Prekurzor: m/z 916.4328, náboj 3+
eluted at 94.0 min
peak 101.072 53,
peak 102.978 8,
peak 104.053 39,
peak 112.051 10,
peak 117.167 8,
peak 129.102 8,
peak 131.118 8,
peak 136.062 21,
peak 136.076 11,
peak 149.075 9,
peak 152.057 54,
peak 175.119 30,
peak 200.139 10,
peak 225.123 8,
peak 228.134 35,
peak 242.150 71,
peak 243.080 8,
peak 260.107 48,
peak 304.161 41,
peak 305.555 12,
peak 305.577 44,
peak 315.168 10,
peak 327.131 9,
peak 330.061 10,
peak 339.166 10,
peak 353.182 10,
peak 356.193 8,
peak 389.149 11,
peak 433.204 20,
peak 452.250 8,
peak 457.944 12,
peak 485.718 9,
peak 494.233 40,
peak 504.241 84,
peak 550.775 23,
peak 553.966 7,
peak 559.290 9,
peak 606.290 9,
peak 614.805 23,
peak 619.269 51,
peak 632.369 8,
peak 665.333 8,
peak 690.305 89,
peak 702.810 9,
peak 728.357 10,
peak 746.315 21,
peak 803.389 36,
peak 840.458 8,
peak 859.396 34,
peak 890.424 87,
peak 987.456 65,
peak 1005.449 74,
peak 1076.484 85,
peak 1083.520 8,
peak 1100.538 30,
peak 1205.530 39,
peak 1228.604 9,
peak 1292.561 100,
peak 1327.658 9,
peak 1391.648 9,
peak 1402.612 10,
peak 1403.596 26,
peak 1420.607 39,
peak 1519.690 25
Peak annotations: y1 +R (175.12) | y2 +E (304.16) | y3 +E (433.20) | y4 +A (504.24) | y5 +D (619.27) | y6 +A (690.31) | y7 +L (803.39) | y8 +S (890.42) | y9 +D (1005.45) | y10 +A (1076.48) | y11 +E (1205.53) | y12 +S (1292.56) | y13 +Q (1420.61) | y14 +V (1519.69) | b2 +MQ (260.11) | b3 +E (389.15) | b6 +KND (746.32) | b7 +L (859.40) | b8 +Q (987.46) | b8²⁺ (494.23) | b9 +L (1100.54) | b9²⁺ (550.78) | b10 +Q (1228.60) | b10²⁺ (614.81) | b11 +V (1327.66) | y13-H2O (1402.61) | y13-NH3 (1403.60) | b2-NH3 (243.08) | b8-NH3²⁺ (485.72) | b9-NH3 (1083.52) | b10-NH3²⁺ (606.29) | QV-CO internal (200.14) | QV internal (228.13) | LQ internal (242.15) | VQS internal (315.17) | QVQ internal (356.19) | imm(Q) (101.07) | imm(M) (104.05)
Shortlist:
- MQEKNDLQLQVQSEADSLADAEER [99%]
PTMs: none
Monoisotopic mass: 2746.2716 Da
Share of listed intensity explained: 81%
Bond coverage: 20 of 23
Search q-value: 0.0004
Protein match: Myosin-1 (Myh1, Q5SX40)
Position in protein: 888-911
Measured neutral mass: 2746.277 Da
Cleavage: one end was not made by the enzyme

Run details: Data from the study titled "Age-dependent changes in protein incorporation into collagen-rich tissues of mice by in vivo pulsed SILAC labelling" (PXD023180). The biological material was derived from Mus musculus. The sample: treatment: pulsed SILAC heavy lysine diet. Proteins were subjected to digestion with trypsin. Fragmentation type: HCD.